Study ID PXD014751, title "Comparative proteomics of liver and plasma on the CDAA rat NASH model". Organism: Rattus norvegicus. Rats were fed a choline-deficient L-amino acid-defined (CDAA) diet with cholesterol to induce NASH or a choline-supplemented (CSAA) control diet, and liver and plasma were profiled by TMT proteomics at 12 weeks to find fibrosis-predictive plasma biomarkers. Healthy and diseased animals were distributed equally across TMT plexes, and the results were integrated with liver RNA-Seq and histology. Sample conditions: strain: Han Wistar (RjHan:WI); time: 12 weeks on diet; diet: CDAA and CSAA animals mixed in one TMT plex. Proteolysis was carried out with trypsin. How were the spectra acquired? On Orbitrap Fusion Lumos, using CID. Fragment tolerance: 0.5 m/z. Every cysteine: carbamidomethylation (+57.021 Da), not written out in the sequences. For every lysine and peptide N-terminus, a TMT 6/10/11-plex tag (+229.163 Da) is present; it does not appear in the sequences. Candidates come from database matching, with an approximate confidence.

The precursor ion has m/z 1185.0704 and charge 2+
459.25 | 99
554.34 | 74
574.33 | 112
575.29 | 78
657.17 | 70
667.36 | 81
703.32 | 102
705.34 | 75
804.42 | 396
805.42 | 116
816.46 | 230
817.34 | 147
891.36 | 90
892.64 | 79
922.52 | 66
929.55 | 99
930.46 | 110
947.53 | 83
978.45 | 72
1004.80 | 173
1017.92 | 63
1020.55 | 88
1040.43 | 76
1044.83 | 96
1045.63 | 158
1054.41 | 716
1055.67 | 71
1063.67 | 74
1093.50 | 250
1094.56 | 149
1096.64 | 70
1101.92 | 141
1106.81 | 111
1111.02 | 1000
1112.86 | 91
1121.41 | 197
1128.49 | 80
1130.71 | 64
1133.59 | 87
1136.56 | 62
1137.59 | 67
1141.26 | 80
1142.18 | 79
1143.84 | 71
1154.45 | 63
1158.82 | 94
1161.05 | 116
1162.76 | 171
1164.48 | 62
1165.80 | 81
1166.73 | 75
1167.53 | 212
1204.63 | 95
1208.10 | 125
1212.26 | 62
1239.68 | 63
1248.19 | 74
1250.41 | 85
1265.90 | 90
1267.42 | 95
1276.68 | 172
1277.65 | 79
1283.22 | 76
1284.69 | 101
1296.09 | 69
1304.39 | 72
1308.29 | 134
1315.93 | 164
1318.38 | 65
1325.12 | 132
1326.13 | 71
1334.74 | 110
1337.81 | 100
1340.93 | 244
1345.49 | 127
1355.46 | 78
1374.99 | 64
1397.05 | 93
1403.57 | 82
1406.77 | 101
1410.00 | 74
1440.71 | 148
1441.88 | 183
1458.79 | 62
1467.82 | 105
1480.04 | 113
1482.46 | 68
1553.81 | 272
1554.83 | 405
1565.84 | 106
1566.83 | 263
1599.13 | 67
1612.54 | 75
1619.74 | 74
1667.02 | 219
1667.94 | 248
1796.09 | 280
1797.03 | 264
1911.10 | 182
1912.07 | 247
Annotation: y4 459.25, y5 +D 574.33, y6 +E 703.32, y7 +L 816.46, y8 +L 929.55, y11 +SPY 1276.68, y14 +SSD 1565.84, b4 705.34, b5 +V 804.42, b6 +S 891.36, b7 +S 978.45, b8 +D 1093.50, b10 +SP 1277.65, b11 +Y 1440.71, b12 +L 1553.81, b13 +L 1667.02, b5 isotope 805.42, y7 isotope 817.34, b8 isotope 1094.56, b13 isotope 1667.94
First choice: DSSWVSSDSPYLLEDPVLM
Estimated confidence: high
Molecular formula: C103[13C]4H162N21[15N]O36S; Share of listed intensity explained: 24%; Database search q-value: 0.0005; Order taken from the database: D1-W4, S9-P10, P16-M19